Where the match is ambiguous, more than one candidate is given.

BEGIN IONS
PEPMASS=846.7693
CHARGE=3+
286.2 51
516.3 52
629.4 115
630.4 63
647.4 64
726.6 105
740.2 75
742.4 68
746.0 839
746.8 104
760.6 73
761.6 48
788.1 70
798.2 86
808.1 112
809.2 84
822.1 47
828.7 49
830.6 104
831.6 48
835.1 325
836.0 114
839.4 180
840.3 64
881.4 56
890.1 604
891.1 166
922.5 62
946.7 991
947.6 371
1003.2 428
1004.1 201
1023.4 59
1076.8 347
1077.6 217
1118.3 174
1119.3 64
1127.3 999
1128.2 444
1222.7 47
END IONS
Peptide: VWTFIITPEANKDTGTNMTASLK, fairly confident, 90%
Precursor error: +1.0 ppm; Measured neutral mass: 2537.286 Da
Peak assignments: b2+ at 286.2, b4-H2O+ at 516.3, b5-H2O+ at 629.4, b5-H2O+ isotope at 630.4, b5+ at 647.4, y14++ at 726.6, b6-H2O+ at 742.4, b6+ at 760.6, y22-H2O+++ or y22-NH3+++ at 808.1, b15-H2O++ at 828.7, y16-H2O++ at 830.6, y16++ at 839.4, y17++ at 890.1, y9+ at 922.5, y18++ at 946.7, y19++ at 1003.2, y10+ at 1023.4, y20++ at 1076.8, y21-H2O++ at 1118.3, y21++ at 1127.3

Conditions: The study's record names Bathymodiolus thermophilus and Bathymodiolus azoricus. Sample conditions: material: gill tissue. For digestion, trypsin was used. Expect fragment mass errors of up to 0.5 m/z.